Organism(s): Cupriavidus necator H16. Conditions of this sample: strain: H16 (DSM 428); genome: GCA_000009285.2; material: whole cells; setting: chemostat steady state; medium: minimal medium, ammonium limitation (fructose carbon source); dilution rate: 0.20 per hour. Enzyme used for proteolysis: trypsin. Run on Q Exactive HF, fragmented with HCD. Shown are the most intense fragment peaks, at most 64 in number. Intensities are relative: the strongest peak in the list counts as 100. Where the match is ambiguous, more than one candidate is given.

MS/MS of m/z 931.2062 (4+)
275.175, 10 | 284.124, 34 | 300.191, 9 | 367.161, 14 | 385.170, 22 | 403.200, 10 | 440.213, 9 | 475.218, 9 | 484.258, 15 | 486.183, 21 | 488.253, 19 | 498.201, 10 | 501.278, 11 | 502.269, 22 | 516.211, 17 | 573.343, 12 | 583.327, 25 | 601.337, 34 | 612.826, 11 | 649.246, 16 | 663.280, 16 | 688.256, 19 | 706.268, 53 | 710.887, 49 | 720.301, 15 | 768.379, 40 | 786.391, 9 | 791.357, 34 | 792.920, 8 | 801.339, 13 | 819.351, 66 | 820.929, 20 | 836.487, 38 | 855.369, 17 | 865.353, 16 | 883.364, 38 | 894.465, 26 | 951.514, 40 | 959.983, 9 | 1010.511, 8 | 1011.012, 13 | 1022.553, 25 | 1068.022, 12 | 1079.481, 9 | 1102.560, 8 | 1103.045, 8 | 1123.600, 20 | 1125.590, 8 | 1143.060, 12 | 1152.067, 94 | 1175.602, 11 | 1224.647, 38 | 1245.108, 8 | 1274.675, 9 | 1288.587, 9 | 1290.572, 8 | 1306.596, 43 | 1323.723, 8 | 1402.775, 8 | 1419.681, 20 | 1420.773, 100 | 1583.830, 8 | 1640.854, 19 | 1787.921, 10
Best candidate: VVTMGIPSN[Deamidated]GEYGIPADTMFGYPVTTAN[Deamidated]GKYEIVK [0.90]
Modifications: deamidation on N9 and deamidation on N28 | Formula: C168H257N37O54S2 | Theoretical neutral mass: 3720.7943 Da | Cleavages seen: 18 of 34 | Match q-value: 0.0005 | Protein: Malate dehydrogenase (mdh, Q0K8F5) | Location: 262-296 | Protein's organism: Cupriavidus necator
Ion assignments:
284.12 → int PAD
300.19 → b_3
385.17 → int PADT
403.20 → int TMGI
486.18 → int PSN[Deamidated]GE
488.25 → b_5
516.21 → int PADTM
573.34 → a_6
583.33 → b_6-H2O
601.34 → b_6
612.83 → y_11++
649.25 → int PSN[Deamidated]GEY
663.28 → int PADTMF
710.89 → y_13++
768.38 → y_21+++
820.93 → y_15++
836.49 → y_7
894.47 → y_16++
951.51 → y_8
959.98 → y_17++
1010.51 → y_18++
1011.01 → y_18++ iso1
1022.55 → y_9
1068.02 → y_19++
1123.60 → y_10
1143.06 → y_21-H2O++
1152.07 → y_21++
1224.65 → y_11
1288.59 → b_13-H2O
1306.60 → b_13
1323.72 → y_12
1419.68 → b_14
1420.77 → y_13
1583.83 → y_14
1640.85 → y_15
1787.92 → y_16